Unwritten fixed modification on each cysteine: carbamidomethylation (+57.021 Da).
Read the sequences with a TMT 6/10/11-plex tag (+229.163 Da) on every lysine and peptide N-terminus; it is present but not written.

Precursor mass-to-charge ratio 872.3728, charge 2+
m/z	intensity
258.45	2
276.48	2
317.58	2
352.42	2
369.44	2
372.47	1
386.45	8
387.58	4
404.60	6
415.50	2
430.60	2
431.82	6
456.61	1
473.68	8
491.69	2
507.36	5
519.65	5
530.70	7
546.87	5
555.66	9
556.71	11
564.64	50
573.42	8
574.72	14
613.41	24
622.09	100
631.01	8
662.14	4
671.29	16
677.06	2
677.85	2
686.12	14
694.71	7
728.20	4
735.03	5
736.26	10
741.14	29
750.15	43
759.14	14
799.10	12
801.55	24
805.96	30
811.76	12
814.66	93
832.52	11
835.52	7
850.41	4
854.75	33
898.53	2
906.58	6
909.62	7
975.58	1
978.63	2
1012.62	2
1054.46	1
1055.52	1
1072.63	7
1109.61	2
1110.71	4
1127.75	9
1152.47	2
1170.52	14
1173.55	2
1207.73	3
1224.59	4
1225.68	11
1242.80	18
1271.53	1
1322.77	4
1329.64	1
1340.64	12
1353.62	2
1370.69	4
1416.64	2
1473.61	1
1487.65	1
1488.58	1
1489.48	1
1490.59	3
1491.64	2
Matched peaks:
564.64  b9-H3PO4++
613.41  b9++
622.09  b10-H3PO4++
686.12  b11-H3PO4++
750.15  b12-H3PO4++
799.10  b12++
835.52  y7
898.53  b7-H3PO4
906.58  y8
909.62  b6
978.63  b7-H2O
1012.62  b8-H3PO4
1072.63  y10-H3PO4
1110.71  b8
1127.75  b9-H3PO4
1152.47  y10-H2O
1170.52  y10
1173.55  y11-H3PO4
1207.73  b9-H2O
1225.68  b9
1242.80  b10-H3PO4
1322.77  b10-H2O
1329.64  y12-H3PO4
1340.64  b10
1370.69  b11-H3PO4
Top candidate: SRTPS[Phospho]ASNDDQQE
Estimated confidence: probable, 90%
Could also be: none in contention
Formula: C62[13C]4H108N20[15N]O32P; Precursor mass error: -0.1 ppm; Bond coverage: 7 of 12; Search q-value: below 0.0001; Species: Homo sapiens; Observed mass: 1742.731 Da; Residues the ladder does not order: S1-T3, P4-S5, S7-N8

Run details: Organism: Homo sapiens. Experimental condition: strain: ALL-5 primary acute lymphoblastic leukemia cells; material: cells (G1 phase, elutriated); health: acute lymphoblastic leukemia; medium: Iscove's Modified Dulbecco's Medium with supplements; extract: phosphopeptide enriched (TiO2 and Fe-NTA). Enzyme used for proteolysis: trypsin. The mass spectrometer used for acquisition was Orbitrap Fusion Lumos. Fragments were measured at unit resolution, so match them within 0.5 m/z.